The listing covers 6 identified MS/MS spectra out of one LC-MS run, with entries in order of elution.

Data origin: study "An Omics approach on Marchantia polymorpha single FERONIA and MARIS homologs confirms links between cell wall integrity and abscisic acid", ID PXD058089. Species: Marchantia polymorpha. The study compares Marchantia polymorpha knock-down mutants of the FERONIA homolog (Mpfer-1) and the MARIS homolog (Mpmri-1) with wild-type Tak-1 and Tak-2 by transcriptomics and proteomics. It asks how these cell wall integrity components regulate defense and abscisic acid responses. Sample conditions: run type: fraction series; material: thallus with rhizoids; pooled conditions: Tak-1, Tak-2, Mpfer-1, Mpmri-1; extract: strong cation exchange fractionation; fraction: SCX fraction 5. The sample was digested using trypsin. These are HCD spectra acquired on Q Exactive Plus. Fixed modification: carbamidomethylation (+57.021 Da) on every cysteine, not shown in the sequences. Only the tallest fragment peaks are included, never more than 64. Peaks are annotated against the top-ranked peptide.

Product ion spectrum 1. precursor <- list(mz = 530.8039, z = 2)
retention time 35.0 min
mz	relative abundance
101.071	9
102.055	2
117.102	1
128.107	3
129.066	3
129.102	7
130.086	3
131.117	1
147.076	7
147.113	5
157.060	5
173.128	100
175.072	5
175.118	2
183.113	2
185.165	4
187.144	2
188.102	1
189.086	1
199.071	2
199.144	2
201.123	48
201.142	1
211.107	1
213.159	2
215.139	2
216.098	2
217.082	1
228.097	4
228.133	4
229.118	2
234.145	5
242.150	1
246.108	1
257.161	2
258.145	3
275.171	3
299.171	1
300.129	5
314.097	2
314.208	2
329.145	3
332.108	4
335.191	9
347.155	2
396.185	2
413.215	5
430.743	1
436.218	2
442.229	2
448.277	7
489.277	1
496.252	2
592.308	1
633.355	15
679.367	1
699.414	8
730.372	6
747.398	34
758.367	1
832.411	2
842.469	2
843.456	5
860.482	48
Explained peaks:
m/z 173.128: a_2
m/z 860.482: y_8
m/z 201.123: b_2
m/z 747.398: y_7
m/z 633.355: y_6
m/z 335.191: y_3
m/z 101.071: immonium Q
m/z 129.102: y_1-H2O
m/z 448.277: y_4
m/z 730.372: y_7-NH3
m/z 843.456: y_8-NH3
m/z 147.113: y_1
m/z 234.145: y_2
m/z 300.129: internal NGQ
m/z 413.215: internal INGQ
m/z 228.133: internal IN
m/z 185.165: internal VI-CO
m/z 130.086: y_1-NH3
m/z 842.469: y_8-H2O
m/z 183.113: b_2-H2O
m/z 215.139: internal LT
m/z 187.144: internal LT-CO
m/z 213.159: internal VI
m/z 314.208: b_3
m/z 430.743: y_8^2
m/z 242.150: internal QL
m/z 299.171: internal GQL
m/z 189.086: internal TS
Ranking:
#1 TVINGQLTSK, very high
Modified residues: none
Elemental formula: C45H81N13O16
Mass error: +0.8 ppm
Matched intensity: 79%
Protein's organism: Marchantia polymorpha
Residues the ladder does not order: T1-V2, G5-Q6

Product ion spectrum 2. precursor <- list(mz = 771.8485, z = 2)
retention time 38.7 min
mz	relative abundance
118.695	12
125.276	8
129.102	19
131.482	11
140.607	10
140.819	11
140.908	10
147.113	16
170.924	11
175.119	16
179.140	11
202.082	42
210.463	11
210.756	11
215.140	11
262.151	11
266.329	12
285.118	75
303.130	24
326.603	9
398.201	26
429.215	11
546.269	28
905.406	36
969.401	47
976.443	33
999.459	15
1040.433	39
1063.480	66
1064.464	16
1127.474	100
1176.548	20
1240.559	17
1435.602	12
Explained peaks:
m/z 1127.474: y_10
m/z 285.118: b_3-H2O
m/z 1063.480: y_10-CH4SO
m/z 969.401: y_8
m/z 202.082: b_2
m/z 1040.433: y_9
m/z 905.406: y_8-CH4SO
m/z 976.443: y_9-CH4SO
m/z 398.201: b_4-H2O
m/z 303.130: b_3
m/z 1240.559: y_11
m/z 175.119: y_1
m/z 262.151: y_2
m/z 215.140: internal TI
Ranking:
#1 NSTISAGLM[+15.9949]NM[+15.9949]ESR, very high
Modified residues: oxidation on M9 and oxidation on M11
Elemental formula: C59H103N19O25S2
Mass error: +0.7 ppm
Matched intensity: 67%
Protein's organism: Marchantia polymorpha
Residues the ladder does not order: N1-S2, G7-E12

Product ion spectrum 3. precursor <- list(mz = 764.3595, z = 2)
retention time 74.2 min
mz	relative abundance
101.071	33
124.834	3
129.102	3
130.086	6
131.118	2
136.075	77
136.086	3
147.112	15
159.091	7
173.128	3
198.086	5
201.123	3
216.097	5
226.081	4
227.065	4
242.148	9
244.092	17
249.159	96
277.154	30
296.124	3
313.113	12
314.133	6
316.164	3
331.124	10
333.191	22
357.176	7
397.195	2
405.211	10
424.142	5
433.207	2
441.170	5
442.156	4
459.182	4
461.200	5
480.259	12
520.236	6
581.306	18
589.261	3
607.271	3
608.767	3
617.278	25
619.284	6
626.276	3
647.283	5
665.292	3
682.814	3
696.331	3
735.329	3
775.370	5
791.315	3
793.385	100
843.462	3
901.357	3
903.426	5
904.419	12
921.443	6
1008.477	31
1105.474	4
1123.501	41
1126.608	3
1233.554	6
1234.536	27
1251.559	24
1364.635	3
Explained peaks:
m/z 793.385: y_6
m/z 249.159: a_2
m/z 136.075: immonium Y
m/z 1123.501: y_9
m/z 101.071: immonium Q
m/z 1008.477: y_8
m/z 277.154: b_2
m/z 1234.536: y_10-NH3
m/z 617.278: y_10-H2O^2
m/z 1251.559: y_10
m/z 333.191: y_2
m/z 581.306: y_4
m/z 244.092: internal QD
m/z 147.112: y_1
m/z 480.259: y_3
m/z 904.419: y_7-NH3
m/z 313.113: internal QDS-H2O
m/z 405.211: b_3
m/z 331.124: internal QDS
m/z 242.148: internal LQ
m/z 159.091: immonium W
m/z 357.176: internal LQD
m/z 520.236: b_4
m/z 1233.554: y_10-H2O
m/z 921.443: y_7
m/z 130.086: y_1-NH3
m/z 314.133: internal PDT
m/z 461.200: internal PDTF
m/z 198.086: internal SQ-H2O
m/z 647.283: internal PDTFW
m/z 216.097: internal SQ
m/z 775.370: y_6-H2O
m/z 903.426: y_7-H2O
m/z 459.182: internal QDSQ
m/z 626.276: y_10^2
m/z 129.102: y_1-H2O
m/z 1364.635: y_11
m/z 296.124: internal PDT-H2O
m/z 607.271: b_5
m/z 735.329: b_6
m/z 696.331: y_5
m/z 316.164: y_2-NH3
m/z 589.261: b_5-H2O
m/z 397.195: y_6^2
Ranking:
#1 YLQDSQPDTFWK, very high
Modified residues: none
Elemental formula: C71H98N16O22
Mass error: +0.2 ppm
Matched intensity: 91%
Residues the ladder does not order: none

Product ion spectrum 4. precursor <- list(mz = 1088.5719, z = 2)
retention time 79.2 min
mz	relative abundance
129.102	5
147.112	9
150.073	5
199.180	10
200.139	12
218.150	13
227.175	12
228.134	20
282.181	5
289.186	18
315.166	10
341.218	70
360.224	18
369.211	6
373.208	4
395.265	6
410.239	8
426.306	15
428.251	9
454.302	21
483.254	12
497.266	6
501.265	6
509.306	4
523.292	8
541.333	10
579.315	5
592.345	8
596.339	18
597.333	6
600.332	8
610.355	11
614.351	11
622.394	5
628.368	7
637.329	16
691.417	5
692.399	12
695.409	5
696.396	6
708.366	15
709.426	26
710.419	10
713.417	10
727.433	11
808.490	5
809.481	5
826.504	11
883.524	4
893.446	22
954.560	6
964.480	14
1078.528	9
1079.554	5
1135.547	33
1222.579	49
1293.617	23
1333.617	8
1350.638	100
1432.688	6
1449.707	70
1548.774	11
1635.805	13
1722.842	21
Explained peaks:
m/z 1350.638: y_15
m/z 1449.707: y_16
m/z 341.218: b_3
m/z 1222.579: y_13
m/z 1135.547: y_12
m/z 709.426: b_7-H2O
m/z 1293.617: y_14
m/z 893.446: y_9
m/z 454.302: b_4
m/z 1722.842: y_19
m/z 228.134: internal IN
m/z 289.186: y_3
m/z 360.224: y_4
m/z 637.329: y_6
m/z 708.366: y_7
m/z 426.306: a_4
m/z 964.480: y_10
m/z 1635.805: y_18
m/z 218.150: y_2
m/z 200.139: y_2-H2O
m/z 227.175: b_2
m/z 610.355: b_6-H2O
m/z 1548.774: y_17
m/z 727.433: b_7
m/z 826.504: b_8
m/z 541.333: b_5
m/z 315.166: internal NIS
m/z 199.180: a_2
m/z 428.251: internal INIS
m/z 1078.528: y_11
m/z 147.112: y_1
m/z 523.292: y_5
m/z 1333.617: y_15-NH3
m/z 628.368: b_6
m/z 954.560: b_10
m/z 1432.688: y_16-NH3
m/z 129.102: y_1-H2O
m/z 808.490: b_8-H2O
m/z 809.481: b_8-NH3
m/z 883.524: b_9
m/z 373.208: internal SSVV
Ranking:
#1 IINISSVVGASGNAGQANYAAAK, very high
Modified residues: none
Elemental formula: C93H154N28O32
Mass error: +0.4 ppm
Matched intensity: 82%
Protein's organism: Marchantia polymorpha
Residues the ladder does not order: G15-Q16

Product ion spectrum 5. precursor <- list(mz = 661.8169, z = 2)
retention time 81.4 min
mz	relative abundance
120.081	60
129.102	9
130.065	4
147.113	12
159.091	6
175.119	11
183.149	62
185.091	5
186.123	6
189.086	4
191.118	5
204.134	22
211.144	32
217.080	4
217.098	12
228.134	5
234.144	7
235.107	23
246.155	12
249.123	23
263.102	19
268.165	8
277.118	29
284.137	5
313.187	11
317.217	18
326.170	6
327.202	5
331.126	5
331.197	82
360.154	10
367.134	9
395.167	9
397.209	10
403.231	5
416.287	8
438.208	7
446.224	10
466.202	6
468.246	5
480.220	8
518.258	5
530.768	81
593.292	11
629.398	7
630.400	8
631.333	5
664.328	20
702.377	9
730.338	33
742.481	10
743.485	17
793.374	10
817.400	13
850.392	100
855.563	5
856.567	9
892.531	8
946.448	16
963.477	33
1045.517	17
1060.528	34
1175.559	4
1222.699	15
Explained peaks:
m/z 850.392: y_8
m/z 331.197: y_3
m/z 530.768: y_10^2
m/z 183.149: internal PL-CO
m/z 120.081: immonium F
m/z 1060.528: y_10
m/z 963.477: y_9
m/z 730.338: b_7
m/z 211.144: internal PL
m/z 235.107: a_2
m/z 664.328: y_6
m/z 263.102: b_2
m/z 946.448: y_9-NH3
m/z 147.113: y_1
m/z 593.292: y_5
m/z 313.187: y_3-H2O
m/z 446.224: y_4
m/z 360.154: b_3
m/z 397.209: internal PLGE
m/z 793.374: y_7
m/z 129.102: y_1-H2O
m/z 268.165: internal PLG
m/z 234.144: y_2
m/z 326.170: internal DPL
m/z 468.246: internal PLGEA
m/z 185.091: internal PS
m/z 1175.559: y_11
Ranking:
#1 FDPLGEAFDPSK, very high
Modified residues: none
Elemental formula: C61H87N13O20
Mass error: +0.2 ppm
Matched intensity: 67%
Protein's organism: Marchantia polymorpha
Residues the ladder does not order: none

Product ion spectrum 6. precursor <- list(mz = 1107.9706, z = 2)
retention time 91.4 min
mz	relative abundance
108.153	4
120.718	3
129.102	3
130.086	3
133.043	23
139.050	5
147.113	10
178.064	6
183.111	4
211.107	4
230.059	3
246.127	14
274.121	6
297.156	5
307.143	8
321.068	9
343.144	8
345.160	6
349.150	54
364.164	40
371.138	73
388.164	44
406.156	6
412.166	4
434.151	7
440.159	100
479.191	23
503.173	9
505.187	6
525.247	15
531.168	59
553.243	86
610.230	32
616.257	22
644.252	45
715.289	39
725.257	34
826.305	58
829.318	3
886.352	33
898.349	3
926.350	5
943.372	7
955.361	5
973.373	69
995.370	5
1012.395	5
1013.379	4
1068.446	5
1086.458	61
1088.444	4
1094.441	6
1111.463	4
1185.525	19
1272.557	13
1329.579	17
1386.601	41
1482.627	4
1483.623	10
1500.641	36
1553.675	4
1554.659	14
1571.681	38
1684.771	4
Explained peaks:
m/z 371.138: b_3
m/z 973.373: y_8
m/z 1086.458: y_9
m/z 531.168: b_4
m/z 826.305: y_7
m/z 644.252: b_5
m/z 1386.601: y_13
m/z 364.164: y_3
m/z 715.289: b_6
m/z 1571.681: y_15
m/z 1500.641: y_14
m/z 725.257: y_6
m/z 886.352: b_8
m/z 610.230: y_5
m/z 479.191: y_4
m/z 133.043: immonium C(cam)
m/z 616.257: a_5
m/z 1185.525: y_10
m/z 1329.579: y_12
m/z 1554.659: y_15-NH3
m/z 246.127: internal CI-CO
m/z 1272.557: y_11
m/z 147.113: y_1
m/z 1483.623: y_14-NH3
m/z 503.173: a_4
m/z 321.068: internal CC
m/z 307.143: y_2
m/z 343.144: a_3
m/z 943.372: b_9
m/z 434.151: internal CCI
m/z 345.160: internal CIA
m/z 274.121: internal CI
m/z 505.187: internal CCIA
m/z 1068.446: y_9-H2O
m/z 955.361: y_8-H2O
m/z 1012.395: b_10-H2O
m/z 926.350: b_9-NH3
m/z 1684.771: y_16
m/z 1013.379: b_10-NH3
m/z 1111.463: b_11-H2O
m/z 211.107: b_2
m/z 1482.627: y_14-H2O
m/z 183.111: a_2
m/z 1553.675: y_15-H2O
m/z 130.086: y_1-NH3
m/z 129.102: y_1-H2O
Ranking:
#1 [-17.0265]-QVCCIANGGSVLFTDMDGCK, very high
Modified residues: cyclisation to pyroglutamate on the N-terminus
Elemental formula: C90H143N25O32S4
Mass error: +2.4 ppm
Matched intensity: 73%
Protein's organism: Marchantia polymorpha
Residues the ladder does not order: Q1-V2